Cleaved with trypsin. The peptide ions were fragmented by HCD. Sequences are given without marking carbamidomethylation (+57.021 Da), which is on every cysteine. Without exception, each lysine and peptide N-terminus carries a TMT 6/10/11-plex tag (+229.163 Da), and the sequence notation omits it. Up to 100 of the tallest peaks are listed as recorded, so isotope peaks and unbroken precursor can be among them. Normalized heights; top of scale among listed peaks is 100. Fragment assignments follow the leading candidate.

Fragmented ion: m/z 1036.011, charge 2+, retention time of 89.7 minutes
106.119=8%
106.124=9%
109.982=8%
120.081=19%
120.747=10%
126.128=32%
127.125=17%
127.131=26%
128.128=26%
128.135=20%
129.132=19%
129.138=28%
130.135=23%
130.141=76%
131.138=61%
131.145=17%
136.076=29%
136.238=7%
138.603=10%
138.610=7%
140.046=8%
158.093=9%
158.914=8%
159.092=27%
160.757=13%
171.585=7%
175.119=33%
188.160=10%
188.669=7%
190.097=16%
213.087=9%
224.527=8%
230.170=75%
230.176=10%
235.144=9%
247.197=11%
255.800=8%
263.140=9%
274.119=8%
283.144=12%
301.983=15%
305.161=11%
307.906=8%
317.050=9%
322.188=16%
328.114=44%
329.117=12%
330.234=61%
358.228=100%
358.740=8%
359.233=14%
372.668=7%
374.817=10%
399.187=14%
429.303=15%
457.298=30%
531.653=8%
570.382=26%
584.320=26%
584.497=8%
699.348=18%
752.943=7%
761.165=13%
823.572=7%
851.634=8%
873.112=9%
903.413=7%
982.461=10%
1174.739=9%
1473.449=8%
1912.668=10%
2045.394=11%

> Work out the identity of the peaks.
imm(F) (120.081); reporter ion (126.128); reporter ion (127.125); reporter ion (127.131); reporter ion (128.128); reporter ion (128.135); reporter ion (129.132); reporter ion (129.138); reporter ion (130.135); reporter ion (130.141); reporter ion (131.138); reporter ion (131.145); imm(Y) (136.076); y(1)-NH3 (158.093); imm(W) (159.092); y(1) (175.119); int. PD (213.087); tag ion (230.170); int. VY-CO (235.144); int. VY (263.140); int. SW (274.119); y(2)-NH3 (305.161); y(2) (322.188); int. PDD (328.114); int. PDD iso1 (329.117); a(1) (330.234); b(1) (358.228); b(1) iso1 (359.233); a(2) (429.303); b(2) (457.298); b(3) (570.382); y(4) (584.320); y(5) (699.348); y(8) (982.461)

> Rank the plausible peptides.
QVISWMDAPDDVYFR
Confidence: almost certain

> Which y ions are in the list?
y1, y2, y4, y5 and y8.

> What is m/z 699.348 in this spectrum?
The identity of the m/z 699.348 peak is y(5): the last 5 residues (DVYFR), charge 1+.

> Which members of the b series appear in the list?
b1, b2 and b3.